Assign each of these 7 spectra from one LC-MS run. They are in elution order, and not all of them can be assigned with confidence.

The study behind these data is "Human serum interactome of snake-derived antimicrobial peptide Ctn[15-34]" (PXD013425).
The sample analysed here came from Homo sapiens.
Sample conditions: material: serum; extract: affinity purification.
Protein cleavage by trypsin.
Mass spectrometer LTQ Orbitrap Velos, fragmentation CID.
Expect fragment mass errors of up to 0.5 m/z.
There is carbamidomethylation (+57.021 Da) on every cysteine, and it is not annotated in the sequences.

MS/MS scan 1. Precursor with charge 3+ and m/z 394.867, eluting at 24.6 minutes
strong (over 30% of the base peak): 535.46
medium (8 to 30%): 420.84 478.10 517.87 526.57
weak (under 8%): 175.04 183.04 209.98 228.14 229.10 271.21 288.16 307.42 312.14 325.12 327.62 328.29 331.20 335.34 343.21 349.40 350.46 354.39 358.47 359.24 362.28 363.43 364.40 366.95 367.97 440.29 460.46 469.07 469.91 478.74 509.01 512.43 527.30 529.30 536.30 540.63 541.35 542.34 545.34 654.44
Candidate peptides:
1) LNN[+0.9840]GEITQHR 85%
2) LN[+0.9840]NGEITQHR 10%
Calculated monoisotopic mass: 1181.5789 Da; Bonds covered: 7 of 9; Protein: C4b-binding protein alpha chain (C4BPA, P04003); Location: 370-379
Fragment ions, assuming the first:
mz,ion
312.14,y2+
440.29,y3+
541.35,y4+
271.21,y4++
327.62,y5++
420.84,y7++
478.10,y8++
535.46,y9++
526.57,y9-H2O++
542.34,y4+ iso1

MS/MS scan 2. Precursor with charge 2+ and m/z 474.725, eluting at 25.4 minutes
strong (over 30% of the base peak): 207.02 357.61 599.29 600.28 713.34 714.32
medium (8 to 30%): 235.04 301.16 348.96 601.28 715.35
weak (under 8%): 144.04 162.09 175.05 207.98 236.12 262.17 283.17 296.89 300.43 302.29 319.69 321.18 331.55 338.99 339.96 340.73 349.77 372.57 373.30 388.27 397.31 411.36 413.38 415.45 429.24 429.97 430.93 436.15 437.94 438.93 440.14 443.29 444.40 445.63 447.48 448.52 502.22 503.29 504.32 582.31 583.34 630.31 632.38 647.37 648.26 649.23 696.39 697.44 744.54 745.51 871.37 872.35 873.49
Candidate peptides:
1) SFNPN[+0.9840]SPGK 90%
Calculated monoisotopic mass: 947.4349 Da; Bonds covered: 5 of 8; Protein: Serum paraoxonase/arylesterase 1 (PON1, P27169); Location: 76-84
Fragment ions:
mz,ion
301.16,y3+
388.27,y4+
503.29,y5+
600.28,y6+
714.32,y7+
357.61,y7++
235.04,b2+
648.26,b6+
582.31,y6-H2O+
696.39,y7-H2O+
630.31,b6-H2O+
207.02,a2+
321.18,a3+
348.96,b3+ or y7-H2O++
504.32,y5+ iso1
601.28,y6+ iso1
649.23,b6+ iso1
697.44,y7-H2O+ iso1
715.35,y7+ iso1

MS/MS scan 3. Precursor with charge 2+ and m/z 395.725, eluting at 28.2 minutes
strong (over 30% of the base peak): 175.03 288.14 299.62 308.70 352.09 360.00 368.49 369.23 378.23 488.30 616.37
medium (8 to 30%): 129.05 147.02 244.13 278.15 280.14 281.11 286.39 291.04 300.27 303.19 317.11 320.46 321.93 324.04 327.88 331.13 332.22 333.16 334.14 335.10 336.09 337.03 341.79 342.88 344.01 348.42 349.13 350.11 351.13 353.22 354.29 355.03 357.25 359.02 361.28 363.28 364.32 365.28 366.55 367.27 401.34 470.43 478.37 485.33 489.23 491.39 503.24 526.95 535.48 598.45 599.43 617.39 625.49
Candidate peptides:
1) SSQISLR 95%
Calculated monoisotopic mass: 789.4345 Da; Bonds covered: 4 of 6; Protein: Zinc finger protein 501 (ZNF501, Q96CX3); Location: 3-9; Peptide ends: one end was not made by the enzyme
Fragment ions:
mz,ion
288.14,y2+
488.30,y4+
616.37,y5+
308.70,y5++
352.09,y6++
303.19,b3+
503.24,b5+
357.25,y3-H2O+
147.02,a2+
175.03,b2+ or y1+
489.23,y4+ iso1
617.39,y5+ iso1

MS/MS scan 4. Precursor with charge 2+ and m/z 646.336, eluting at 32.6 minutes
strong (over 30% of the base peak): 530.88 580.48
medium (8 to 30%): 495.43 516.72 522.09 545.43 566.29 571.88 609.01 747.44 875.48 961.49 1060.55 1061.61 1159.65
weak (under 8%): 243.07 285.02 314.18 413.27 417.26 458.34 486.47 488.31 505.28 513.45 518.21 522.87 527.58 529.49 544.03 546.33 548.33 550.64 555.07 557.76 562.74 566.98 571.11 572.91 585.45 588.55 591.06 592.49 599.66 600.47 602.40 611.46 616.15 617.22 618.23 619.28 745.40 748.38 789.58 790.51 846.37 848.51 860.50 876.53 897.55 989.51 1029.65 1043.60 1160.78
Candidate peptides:
1) YVNKEIQNAVN 99%
Calculated monoisotopic mass: 1290.6568 Da; Bonds covered: 8 of 10; Protein: Clusterin (CLU, P10909); Location: 41-51; Peptide ends: one end was not made by the enzyme
Fragment ions:
mz,ion
417.26,y4+
545.43,y5+
458.34,y8++
1029.65,y9+
505.28,b4+
747.44,b6+
875.48,b7+
989.51,b8+
495.43,b8++
1060.55,b9+
530.88,b9++
1159.65,b10+
580.48,b10++
897.55,y8-H2O+
488.31,b4-NH3+
1043.60,b9-NH3+
961.49,a8+
546.33,y5+ iso1
748.38,b6+ iso1
876.53,b7+ iso1
1061.61,b9+ iso1
1160.78,b10+ iso1

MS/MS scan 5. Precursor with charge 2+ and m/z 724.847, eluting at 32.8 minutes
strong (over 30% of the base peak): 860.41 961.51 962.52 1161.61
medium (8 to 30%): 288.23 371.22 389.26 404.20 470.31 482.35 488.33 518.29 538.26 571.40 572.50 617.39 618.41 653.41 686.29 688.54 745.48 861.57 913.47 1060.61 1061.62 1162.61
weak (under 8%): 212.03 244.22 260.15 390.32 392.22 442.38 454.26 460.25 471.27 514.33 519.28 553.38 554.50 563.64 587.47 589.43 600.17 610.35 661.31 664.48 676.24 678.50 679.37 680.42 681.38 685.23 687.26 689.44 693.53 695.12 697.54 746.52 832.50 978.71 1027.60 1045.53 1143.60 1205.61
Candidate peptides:
1) K[+27.9949]MTVTDQVNCPK 45%
2) [+27.9949]-KMTVTDQVNCPK 45%
Protein: Apolipoprotein D (APOD, P05090); Location: 176-187
Fragment ions, assuming the first:
mz,ion
244.22,y2+
404.20,y3+
518.29,y4+
617.39,y5+
745.48,y6+
860.41,y7+
961.51,y8+
1060.61,y9+
1161.61,y10+
288.23,b2+
389.26,b3+
488.33,b4+
589.43,b5+
832.50,b7+
1045.53,b9+
1205.61,b10+
1143.60,y10-H2O+
371.22,b3-H2O+
470.31,b4-H2O+
571.40,b5-H2O+
686.29,b6-H2O+
913.47,b8-H2O+
1027.60,b9-H2O+
260.15,a2+
460.25,a4+
572.50,y10-H2O++ or b5-NH3+
390.32,b3+ iso1
519.28,y4+ iso1
618.41,y5+ iso1
687.26,b6-H2O+ iso1
746.52,y6+ iso1
861.57,y7+ iso1
962.52,y8+ iso1
1061.62,y9+ iso1
1162.61,y10+ iso1

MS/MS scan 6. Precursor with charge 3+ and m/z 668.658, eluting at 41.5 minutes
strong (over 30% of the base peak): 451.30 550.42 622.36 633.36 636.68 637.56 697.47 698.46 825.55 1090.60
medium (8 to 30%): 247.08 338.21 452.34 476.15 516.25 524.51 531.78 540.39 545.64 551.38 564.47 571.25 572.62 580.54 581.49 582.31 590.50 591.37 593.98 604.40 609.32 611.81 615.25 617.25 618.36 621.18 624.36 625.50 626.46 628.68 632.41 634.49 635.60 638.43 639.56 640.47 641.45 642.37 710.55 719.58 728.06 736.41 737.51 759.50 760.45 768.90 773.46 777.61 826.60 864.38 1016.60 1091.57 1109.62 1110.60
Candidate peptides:
1) KYNSQN[+0.9840]QSNNQFVLYR 45%
2) KYN[+0.9840]SQNQSNNQFVLYR 35%
3) KYNSQ[+0.9840]NQSNNQFVLYR 15%
Protein: Kininogen-1 (KNG1, P01042); Location: 43-58
Fragment ions, assuming the first:
mz,ion
338.21,y2+
451.30,y3+
550.42,y4+
697.47,y5+
825.55,y6+
736.41,b6+
864.38,b7+
590.50,b10++
728.06,b12++
777.61,b13++
452.34,y3+ iso1
551.38,y4+ iso1
698.46,y5+ iso1
826.60,y6+ iso1

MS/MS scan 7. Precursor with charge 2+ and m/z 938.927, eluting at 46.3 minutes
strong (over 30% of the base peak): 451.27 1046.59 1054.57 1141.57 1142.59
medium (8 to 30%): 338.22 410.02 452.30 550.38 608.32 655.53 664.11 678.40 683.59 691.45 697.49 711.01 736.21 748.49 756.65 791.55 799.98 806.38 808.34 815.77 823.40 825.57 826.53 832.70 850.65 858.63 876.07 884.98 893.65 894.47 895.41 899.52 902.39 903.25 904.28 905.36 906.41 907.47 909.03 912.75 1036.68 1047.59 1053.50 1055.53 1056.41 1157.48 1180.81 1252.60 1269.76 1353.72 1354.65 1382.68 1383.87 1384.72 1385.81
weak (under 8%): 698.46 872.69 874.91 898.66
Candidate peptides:
1) YN[+0.9840]SQNQSNN[+0.9840]QFVLYR 30%
2) YNSQN[+0.9840]QSNN[+0.9840]QFVLYR 20%
3) YN[+0.9840]SQNQSN[+0.9840]NQFVLYR 20%
4) YNSQN[+0.9840]QSN[+0.9840]NQFVLYR 15%
5) other 15%
Fragment ions, assuming the first:
mz,ion
451.27,y3+
550.38,y4+
697.49,y5+
825.57,y6+
1054.57,y8+
1141.57,y9+
1269.76,y10+
1383.87,y11+
756.65,y12++
799.98,y13++
608.32,b5+
736.21,b6+
823.40,b7+
1252.60,y10-NH3+
806.38,b7-NH3+
338.22,y2+ or a3+
698.46,y5+ iso1
1055.53,y8+ iso1
1142.59,y9+ iso1
1384.72,y11+ iso1